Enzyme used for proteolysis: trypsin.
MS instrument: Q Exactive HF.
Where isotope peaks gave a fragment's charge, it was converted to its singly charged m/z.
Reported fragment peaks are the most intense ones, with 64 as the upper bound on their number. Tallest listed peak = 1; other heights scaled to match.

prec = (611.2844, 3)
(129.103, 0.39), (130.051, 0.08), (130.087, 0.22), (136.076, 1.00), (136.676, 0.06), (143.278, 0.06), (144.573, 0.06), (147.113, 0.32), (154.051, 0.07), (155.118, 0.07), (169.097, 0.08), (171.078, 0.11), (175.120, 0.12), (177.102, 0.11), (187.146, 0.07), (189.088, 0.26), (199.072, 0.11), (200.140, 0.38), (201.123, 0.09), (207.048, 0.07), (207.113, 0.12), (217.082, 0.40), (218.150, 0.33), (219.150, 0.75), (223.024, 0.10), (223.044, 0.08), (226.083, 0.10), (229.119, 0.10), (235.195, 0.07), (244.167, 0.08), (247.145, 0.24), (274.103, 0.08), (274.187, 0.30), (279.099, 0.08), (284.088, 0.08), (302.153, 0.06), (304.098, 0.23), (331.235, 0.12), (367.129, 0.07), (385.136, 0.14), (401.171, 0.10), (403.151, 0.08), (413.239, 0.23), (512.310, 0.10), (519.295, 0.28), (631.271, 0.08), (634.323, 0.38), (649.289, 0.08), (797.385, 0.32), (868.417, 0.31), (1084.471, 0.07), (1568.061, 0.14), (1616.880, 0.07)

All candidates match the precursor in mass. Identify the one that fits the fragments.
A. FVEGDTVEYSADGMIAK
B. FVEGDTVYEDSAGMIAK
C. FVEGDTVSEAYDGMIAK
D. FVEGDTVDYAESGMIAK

The peptide is FVEGDTVSEAYDGMIAK (C).

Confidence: confident
Fragment annotation:
  129.103 y1-H2O
  130.087 y1-NH3
  136.076 imm(Y)
  147.113 y1
  189.088 int(DT-CO)
  199.072 int(DT-H2O)
  200.140 y2-H2O
  201.123 y2-NH3
  217.082 int(DT)
  218.150 y2
  219.150 a2
  229.119 int(VE)
  247.145 b2
  274.103 int(GDT)
  279.099 int(YD)
  302.153 int(GMI)
  304.098 int(DGM)
  331.235 y3
  519.295 y5
  631.271 b6-H2O
  634.323 y6
  649.289 b6
  797.385 y7
  868.417 y8